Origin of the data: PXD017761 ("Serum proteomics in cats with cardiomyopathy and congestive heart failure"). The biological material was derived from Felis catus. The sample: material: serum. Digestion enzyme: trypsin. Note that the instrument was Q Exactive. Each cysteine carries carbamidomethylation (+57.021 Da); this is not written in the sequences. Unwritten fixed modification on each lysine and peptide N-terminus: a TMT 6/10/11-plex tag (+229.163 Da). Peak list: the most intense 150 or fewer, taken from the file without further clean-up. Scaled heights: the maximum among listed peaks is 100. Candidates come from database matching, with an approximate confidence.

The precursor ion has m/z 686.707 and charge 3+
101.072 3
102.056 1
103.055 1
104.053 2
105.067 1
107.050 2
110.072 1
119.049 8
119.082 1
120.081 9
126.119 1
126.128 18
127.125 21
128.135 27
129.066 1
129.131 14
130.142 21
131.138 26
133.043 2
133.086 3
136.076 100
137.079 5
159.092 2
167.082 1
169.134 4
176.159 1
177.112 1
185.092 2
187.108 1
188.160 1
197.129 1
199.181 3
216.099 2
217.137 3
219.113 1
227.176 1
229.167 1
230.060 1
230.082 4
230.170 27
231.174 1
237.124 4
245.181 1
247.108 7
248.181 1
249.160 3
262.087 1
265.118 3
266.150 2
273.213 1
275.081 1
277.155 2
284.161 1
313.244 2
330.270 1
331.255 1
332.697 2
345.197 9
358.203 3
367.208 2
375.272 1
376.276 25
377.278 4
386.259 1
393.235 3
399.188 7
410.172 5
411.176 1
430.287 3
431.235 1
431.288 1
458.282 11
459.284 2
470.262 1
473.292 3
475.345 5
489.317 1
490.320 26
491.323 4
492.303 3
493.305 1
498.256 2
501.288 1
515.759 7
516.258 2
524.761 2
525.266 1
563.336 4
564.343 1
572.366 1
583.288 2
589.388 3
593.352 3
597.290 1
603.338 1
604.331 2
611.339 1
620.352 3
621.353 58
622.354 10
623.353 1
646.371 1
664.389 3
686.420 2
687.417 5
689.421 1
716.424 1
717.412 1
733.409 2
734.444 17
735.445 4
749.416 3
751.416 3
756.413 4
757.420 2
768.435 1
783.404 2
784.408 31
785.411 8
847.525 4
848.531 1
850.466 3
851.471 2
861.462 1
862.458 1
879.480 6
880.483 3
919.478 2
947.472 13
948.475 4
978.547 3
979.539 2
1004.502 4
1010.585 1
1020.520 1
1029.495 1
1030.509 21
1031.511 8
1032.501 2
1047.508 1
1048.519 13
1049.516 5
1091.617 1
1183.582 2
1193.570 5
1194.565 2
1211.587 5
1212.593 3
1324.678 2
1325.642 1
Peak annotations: y1 +K (376.276) | y2 +N (490.320) | y4 +IM (734.444) | y5 +L (847.525) | y6 +Y (1010.585) | b1 +D (345.197) | b2 +I (458.282) | b4 +YY (784.408) | b5 +Y (947.472) | b6 +T (1048.519) | b7 +Y (1211.587) | b8 +L (1324.678) | y2-NH3 (473.292) | y3-NH3 (604.331) | y4-NH3 (717.412) | b3-H2O (603.338) | b6-H2O (1030.509) | b7-H2O (1193.570) | a2 (430.287) | a3 (593.352) | a4 (756.413) | a5 (919.478) | a6 (1020.520) | a7 (1183.582) | internal-LI-CO (199.181) | internal-LI (227.176) | internal-YT-CO (237.124) | internal-YT-H2O (247.108) | internal-IY-CO (249.160) | internal-YT (265.118) | internal-IY (277.155) | M immonium (104.053) | Y immonium (136.076) | intact tag (230.170) | tag reporter (126.119) | tag reporter (126.128) | tag reporter (127.125) | tag reporter (128.135) | tag reporter (129.131) | tag reporter (130.142) | tag reporter (131.138) | Y immonium 13C (137.079) | intact tag 13C (231.174) | y1 13C (377.278) | a2 13C (431.288) | b2 13C (459.284) | y2 13C (491.323) | y4 13C (735.445) | a4 13C (757.420) | b4 13C (785.411) | y5 13C (848.531) | b5 13C (948.475) | b6-H2O 13C (1031.511) | b6 13C (1049.516) | b7-H2O 13C (1194.565) | b7 13C (1212.593)
Ranking:
- DIYYYTYLIMNK (confidence 0.99)
Mods: only the fixed ones
Chemical formula: C93[13C]8H150N16[15N]2O25S
Theoretical neutral mass: 2057.0949 Da
Explained intensity: 68%
Bonds covered: 9 of 11
Species: Felis catus
Precursor neutral mass: 2057.099 Da
Residues whose order the peaks leave open: I9-M10